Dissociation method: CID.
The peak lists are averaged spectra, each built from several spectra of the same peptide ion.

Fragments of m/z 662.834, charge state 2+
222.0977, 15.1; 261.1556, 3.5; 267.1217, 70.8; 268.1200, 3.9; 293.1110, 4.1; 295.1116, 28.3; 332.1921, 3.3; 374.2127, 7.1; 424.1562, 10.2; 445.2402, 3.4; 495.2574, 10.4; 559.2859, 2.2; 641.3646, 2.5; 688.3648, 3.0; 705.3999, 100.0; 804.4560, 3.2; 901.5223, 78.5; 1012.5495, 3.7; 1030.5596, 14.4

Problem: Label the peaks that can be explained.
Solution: 705.40 = y6, 901.52 = y8, 267.12 = a2, 295.11 = b2, 1030.56 = y9, 495.26 = y4, 424.16 = b3, 374.21 = internal PLY, 293.11 = internal YE, 268.12 = a2 isotope, 1012.55 = y9-H2O, 261.16 = y2, 445.24 = internal PLYA, 332.19 = y3, 804.46 = y7, 688.36 = y6-NH3, 641.36 = internal PVPLYA, 559.29 = internal PLYAN

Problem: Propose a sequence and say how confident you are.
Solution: MYEPVPLYANK - near certain, 99%

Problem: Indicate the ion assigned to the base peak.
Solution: The peak at m/z 705.3999 comes from y6, that is, the last 6 residues (PLYANK), charge 1+.

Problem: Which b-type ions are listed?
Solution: b2 and b3.

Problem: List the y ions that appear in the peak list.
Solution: y2, y3, y4, y6, y7, y8 and y9.